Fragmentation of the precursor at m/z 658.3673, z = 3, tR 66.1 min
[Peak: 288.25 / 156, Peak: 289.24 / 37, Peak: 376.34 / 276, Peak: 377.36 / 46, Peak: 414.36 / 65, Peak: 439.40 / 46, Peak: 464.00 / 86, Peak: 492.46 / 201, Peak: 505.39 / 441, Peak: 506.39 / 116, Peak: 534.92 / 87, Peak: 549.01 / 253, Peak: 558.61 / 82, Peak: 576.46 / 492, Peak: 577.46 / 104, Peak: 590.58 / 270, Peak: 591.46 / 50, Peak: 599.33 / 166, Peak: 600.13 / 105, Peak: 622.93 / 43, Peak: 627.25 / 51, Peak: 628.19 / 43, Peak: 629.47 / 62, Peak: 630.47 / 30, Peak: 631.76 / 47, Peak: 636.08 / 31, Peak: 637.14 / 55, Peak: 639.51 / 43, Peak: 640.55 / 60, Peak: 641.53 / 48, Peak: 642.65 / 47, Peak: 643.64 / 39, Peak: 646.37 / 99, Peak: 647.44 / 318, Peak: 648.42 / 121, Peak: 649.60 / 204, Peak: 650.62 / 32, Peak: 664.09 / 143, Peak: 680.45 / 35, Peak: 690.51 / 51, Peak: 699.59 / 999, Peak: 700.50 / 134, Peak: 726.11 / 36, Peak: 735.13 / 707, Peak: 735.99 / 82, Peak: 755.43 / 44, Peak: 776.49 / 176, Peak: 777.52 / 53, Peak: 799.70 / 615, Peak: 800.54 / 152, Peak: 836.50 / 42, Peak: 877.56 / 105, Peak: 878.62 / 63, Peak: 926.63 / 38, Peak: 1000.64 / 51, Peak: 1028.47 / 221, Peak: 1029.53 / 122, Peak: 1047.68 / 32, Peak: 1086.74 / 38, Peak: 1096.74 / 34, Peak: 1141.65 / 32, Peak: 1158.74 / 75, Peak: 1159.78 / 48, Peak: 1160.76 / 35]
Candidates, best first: {"(tmt)-EHLAM(ox)VGLTEAAEK(tmt)": "99%"}
Modified residues: a TMT 6/10/11-plex tag on the N-terminus, oxidation on M5 and a TMT 6/10/11-plex tag on K14; Chemical formula: C80[13C]8H147N19[15N]2O27S; Matched intensity: 70%; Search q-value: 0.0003; Protein's organism: Synechococcus elongatus; Measured neutral mass: 1972.080 Da; Stretches of unproven order: E1-A4
Explained peaks:
[Peak: 288.25 / 156 ?, Peak: 289.24 / 37 ?, Peak: 376.34 / 276 y1, Peak: 377.36 / 46 y1 13C, Peak: 414.36 / 65 b5^2, Peak: 439.40 / 46 y6^2, Peak: 464.00 / 86 b6^2, Peak: 492.46 / 201 b7^2, Peak: 505.39 / 441 y2, Peak: 506.39 / 116 y2 13C, Peak: 534.92 / 87 ?, Peak: 549.01 / 253 b8^2, Peak: 558.61 / 82 ?, Peak: 576.46 / 492 y3, Peak: 577.46 / 104 y3 13C, Peak: 590.58 / 270 b9-18^2, Peak: 591.46 / 50 ?, Peak: 599.33 / 166 b9^2, Peak: 600.13 / 105 ?, Peak: 622.93 / 43 ?, Peak: 627.25 / 51 ?, Peak: 628.19 / 43 ?, Peak: 629.47 / 62 y4-18, Peak: 630.47 / 30 ?, Peak: 631.76 / 47 ?, Peak: 636.08 / 31 ?, Peak: 637.14 / 55 ?, Peak: 639.51 / 43 ?, Peak: 640.55 / 60 ?, Peak: 641.53 / 48 ?, Peak: 642.65 / 47 ?, Peak: 643.64 / 39 ?, Peak: 646.37 / 99 ?, Peak: 647.44 / 318 y4, Peak: 648.42 / 121 y4 13C, Peak: 649.60 / 204 ?, Peak: 650.62 / 32 ?, Peak: 664.09 / 143 b10^2, Peak: 680.45 / 35 b4, Peak: 690.51 / 51 ?, Peak: 699.59 / 999 b11^2, Peak: 700.50 / 134 ?, Peak: 726.11 / 36 ?, Peak: 735.13 / 707 b12^2, Peak: 735.99 / 82 ?, Peak: 755.43 / 44 ?, Peak: 776.49 / 176 y5, Peak: 777.52 / 53 y5 13C, Peak: 799.70 / 615 b13^2, Peak: 800.54 / 152 ?, Peak: 836.50 / 42 ?, Peak: 877.56 / 105 y6, Peak: 878.62 / 63 y6 13C, Peak: 926.63 / 38 b6, Peak: 1000.64 / 51 ?, Peak: 1028.47 / 221 ?, Peak: 1029.53 / 122 ?, Peak: 1047.68 / 32 y8, Peak: 1086.74 / 38 ?, Peak: 1096.74 / 34 b8, Peak: 1141.65 / 32 ?, Peak: 1158.74 / 75 ?, Peak: 1159.78 / 48 ?, Peak: 1160.76 / 35 ?]

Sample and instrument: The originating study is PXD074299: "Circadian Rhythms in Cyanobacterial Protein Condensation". Derived from Synechococcus elongatus PCC 7942 = FACHB-805. Experimental condition: strain: PCC 7942; time: dawn; extract: insoluble pellet fraction. enzyme=trypsin. The measurements used Orbitrap Fusion Lumos as the mass spectrometer and CID for fragmentation. The fragment scans are low resolution (about ±0.5 m/z).